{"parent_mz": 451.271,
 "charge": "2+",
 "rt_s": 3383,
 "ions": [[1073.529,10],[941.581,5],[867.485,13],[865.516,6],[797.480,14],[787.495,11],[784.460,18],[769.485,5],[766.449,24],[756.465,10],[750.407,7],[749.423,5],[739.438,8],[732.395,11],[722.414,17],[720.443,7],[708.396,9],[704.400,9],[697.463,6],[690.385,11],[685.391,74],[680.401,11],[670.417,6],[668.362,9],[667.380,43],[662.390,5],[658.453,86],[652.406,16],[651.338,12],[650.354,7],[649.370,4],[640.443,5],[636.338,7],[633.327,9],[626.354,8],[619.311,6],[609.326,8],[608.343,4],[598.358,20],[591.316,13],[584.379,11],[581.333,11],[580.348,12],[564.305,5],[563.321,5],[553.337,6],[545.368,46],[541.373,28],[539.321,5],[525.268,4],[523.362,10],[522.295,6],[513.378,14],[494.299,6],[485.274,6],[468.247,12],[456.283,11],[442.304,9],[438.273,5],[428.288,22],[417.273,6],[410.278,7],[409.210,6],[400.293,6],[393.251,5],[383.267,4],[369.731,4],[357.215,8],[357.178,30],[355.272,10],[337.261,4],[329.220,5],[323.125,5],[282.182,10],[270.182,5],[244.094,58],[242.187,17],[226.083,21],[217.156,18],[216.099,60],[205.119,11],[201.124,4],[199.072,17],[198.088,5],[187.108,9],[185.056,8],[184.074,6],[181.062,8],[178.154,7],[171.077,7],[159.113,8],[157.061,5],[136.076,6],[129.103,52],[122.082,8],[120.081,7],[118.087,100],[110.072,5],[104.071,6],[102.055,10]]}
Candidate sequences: {"NELKLSVV": 0.99}
Matched intensity: 57%
Cleavages seen: 7 of 7
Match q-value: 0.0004
Protein: Kinetochore protein Nuf2 (NUF2, Q9BZD4)
Position in protein: 224-231
Taxon: Homo sapiens
Observed mass: 900.527 Da
Stretches of unproven order: none
Fragment matches:
m/z 118.087: y1
m/z 658.453: y6
m/z 685.391: b6
m/z 216.099: a2
m/z 244.094: b2
m/z 545.368: y5
m/z 667.380: b6-H2O
m/z 357.178: b3
m/z 766.449: b7-H2O
m/z 428.288: internal KLSV
m/z 226.083: b2-H2O
m/z 598.358: b5
m/z 217.156: y2
m/z 784.460: b7
m/z 242.187: internal LK
m/z 468.247: b4-NH3
m/z 580.348: b5-H2O
m/z 581.333: b5-NH3
m/z 787.495: y7
m/z 756.465: a7
m/z 102.055: E immonium
m/z 355.272: internal LKL
m/z 442.304: internal LKLS
m/z 668.362: b6-NH3
m/z 187.108: internal SV
m/z 159.113: internal SV-CO
m/z 485.274: b4
m/z 417.273: y4
m/z 329.220: internal KLS
m/z 640.443: y6-H2O
m/z 769.485: y7-H2O
m/z 201.124: internal LS

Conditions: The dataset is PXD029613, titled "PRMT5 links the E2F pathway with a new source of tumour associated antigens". Organism of origin: Homo sapiens. HLA class I complexes immunoprecipitated with W6/32 antibody, eluted with acetic acid, peptides separated on ProSwift RP-1S into two pooled fractions (even/odd), label-free, Orbitrap Fusion Lumos. Experimental condition: strain: HCT116; material: colon cancer cells. No protease was used to prepare these peptides. Instrument for these spectra: Orbitrap Fusion Lumos.